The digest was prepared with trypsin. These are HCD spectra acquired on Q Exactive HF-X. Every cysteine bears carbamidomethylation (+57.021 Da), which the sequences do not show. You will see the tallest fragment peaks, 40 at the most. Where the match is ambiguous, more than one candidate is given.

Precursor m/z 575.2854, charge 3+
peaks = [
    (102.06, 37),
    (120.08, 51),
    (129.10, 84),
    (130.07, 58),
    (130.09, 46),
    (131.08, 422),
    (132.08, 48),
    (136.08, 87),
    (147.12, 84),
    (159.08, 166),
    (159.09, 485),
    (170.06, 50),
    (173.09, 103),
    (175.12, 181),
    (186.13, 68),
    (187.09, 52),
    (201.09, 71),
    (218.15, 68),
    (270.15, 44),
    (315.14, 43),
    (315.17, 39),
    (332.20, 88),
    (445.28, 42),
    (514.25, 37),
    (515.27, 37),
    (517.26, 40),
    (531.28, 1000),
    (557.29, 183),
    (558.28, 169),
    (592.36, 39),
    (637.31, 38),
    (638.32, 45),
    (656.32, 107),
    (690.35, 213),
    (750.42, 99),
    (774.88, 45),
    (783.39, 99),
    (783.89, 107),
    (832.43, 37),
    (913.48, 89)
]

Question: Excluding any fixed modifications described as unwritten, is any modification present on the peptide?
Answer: No modification to report.

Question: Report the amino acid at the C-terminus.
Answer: K = lysine.

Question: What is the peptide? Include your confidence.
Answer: SAWSQNHYSAFINAK, probability 99%

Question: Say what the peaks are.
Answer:
m/z 120.08: immonium F
m/z 129.10: y1-H2O
m/z 130.09: y1-NH3
m/z 131.08: a2
m/z 136.08: immonium Y
m/z 147.12: y1
m/z 159.08: b2
m/z 159.09: immonium W
m/z 218.15: y2
m/z 332.20: y6 2+
m/z 445.28: y4
m/z 592.36: y5
m/z 638.32: y11-NH3 2+
m/z 690.35: y12 2+
m/z 774.88: y13-NH3 2+
m/z 783.39: y13 2+
m/z 783.89: y13 2+ isotope

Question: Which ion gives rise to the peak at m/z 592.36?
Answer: m/z 592.36, ion y5, the last 5 residues (FINAK), charge 1+.

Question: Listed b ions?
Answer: b2.

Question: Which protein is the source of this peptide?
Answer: Peptidoglycan hydrolase (BTBSAS_20194, A0A2X0QIA0, Brochothrix thermosphacta), residues 229 to 243; the same sequence is also encoded elsewhere (other genes: 1).